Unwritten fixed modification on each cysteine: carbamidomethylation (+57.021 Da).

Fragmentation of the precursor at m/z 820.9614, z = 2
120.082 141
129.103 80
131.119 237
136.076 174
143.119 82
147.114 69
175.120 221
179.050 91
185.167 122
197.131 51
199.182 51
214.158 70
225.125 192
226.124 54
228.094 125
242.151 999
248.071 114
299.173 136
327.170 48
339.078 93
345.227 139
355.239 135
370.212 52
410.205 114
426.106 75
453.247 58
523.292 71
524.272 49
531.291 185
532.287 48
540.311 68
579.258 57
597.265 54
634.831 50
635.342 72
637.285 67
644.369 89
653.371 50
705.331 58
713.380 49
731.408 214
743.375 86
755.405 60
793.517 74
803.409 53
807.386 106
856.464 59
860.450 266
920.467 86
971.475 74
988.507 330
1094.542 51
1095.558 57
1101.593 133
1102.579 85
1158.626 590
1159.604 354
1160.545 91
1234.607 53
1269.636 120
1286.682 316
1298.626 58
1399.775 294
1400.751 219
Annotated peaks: 175.12 y1 | 345.23 y3 | 531.29 y5 | 644.37 y6 | 731.41 y7 | 860.45 y8 | 988.51 y9 | 1101.59 y10 | 1158.63 y11 | 1286.68 y12 | 1399.78 y13 | 242.15 b2 | 355.24 b3 | 540.31 b5 | 971.48 y9-NH3 | 1269.64 y12-NH3 | 634.83 y12-H2O²⁺ | 755.41 y14-H2O²⁺ | 225.13 b2-NH3 | 523.29 b5-NH3 | 214.16 a2 | 299.17 int. IQG | 370.21 int. QIQ
Leading candidate: LQIQGLQESLGEGIR (0.99)
Molecular formula: C70H121N21O24
Theoretical neutral mass: 1639.8893 Da
Share of listed intensity explained: 56%
Cleavages seen: 11 of 14
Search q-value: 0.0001
Source protein: Glycine N-acyltransferase-like protein 1 (GLYATL1, Q969I3)
Taxon: Homo sapiens
Neutral mass: 1639.908 Da
Order not fixed by the main ion series: L1-Q2, G11-E12, G13-I14

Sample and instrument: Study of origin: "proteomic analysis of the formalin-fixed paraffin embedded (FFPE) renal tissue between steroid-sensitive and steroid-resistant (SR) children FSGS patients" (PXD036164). The sample comes from Homo sapiens. Sample conditions: material: kidney biopsy, formalin-fixed paraffin-embedded; clinical group: focal segmental glomerulosclerosis (children). Protease for the digest: trypsin. Tandem mass spectra were obtained on Q Exactive HF by means of HCD fragmentation.